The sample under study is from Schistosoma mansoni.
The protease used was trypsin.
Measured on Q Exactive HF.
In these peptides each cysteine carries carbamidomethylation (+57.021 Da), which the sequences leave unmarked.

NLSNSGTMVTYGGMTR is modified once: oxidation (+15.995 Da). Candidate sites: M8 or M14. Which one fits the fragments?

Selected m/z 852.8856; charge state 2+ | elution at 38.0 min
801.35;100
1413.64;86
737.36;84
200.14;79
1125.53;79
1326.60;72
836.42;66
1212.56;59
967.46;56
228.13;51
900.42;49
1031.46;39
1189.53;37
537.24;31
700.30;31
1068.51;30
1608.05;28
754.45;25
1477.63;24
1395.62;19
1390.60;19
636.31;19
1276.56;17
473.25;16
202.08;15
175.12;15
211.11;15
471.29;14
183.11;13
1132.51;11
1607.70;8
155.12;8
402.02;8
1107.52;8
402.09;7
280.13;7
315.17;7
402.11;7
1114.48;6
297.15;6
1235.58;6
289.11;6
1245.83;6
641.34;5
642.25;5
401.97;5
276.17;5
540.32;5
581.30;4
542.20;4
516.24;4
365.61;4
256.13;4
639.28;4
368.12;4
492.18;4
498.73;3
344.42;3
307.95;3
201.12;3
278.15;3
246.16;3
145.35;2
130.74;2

Position of the modification: M14. Written out: NLSNSGTMVTYGGM(ox)TR. It is M14, and not M8, that fits y5 at 537.24, y7 at 801.35 and y8 at 900.42.

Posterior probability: 0.99
Annotated peaks: 175.12: y1, 200.14: a2, 211.11: b2-NH3, 228.13: b2, 276.17: y2, 289.11: internal SNS, 297.15: b3-H2O, 315.17: b3, 473.25: y5-CH4SO, 516.24: b5, 537.24: y5, 636.31: y6-CH4SO, 700.30: y6, 737.36: y7-CH4SO, 801.35: y7, 836.42: y8-CH4SO, 900.42: y8, 967.46: y9-CH4SO, 1031.46: y9, 1068.51: y10-CH4SO, 1125.53: y11-CH4SO, 1132.51: y10, 1189.53: y11, 1212.56: y12-CH4SO, 1276.56: y12, 1326.60: y13-CH4SO, 1390.60: y13, 1413.64: y14-CH4SO, 1477.63: y14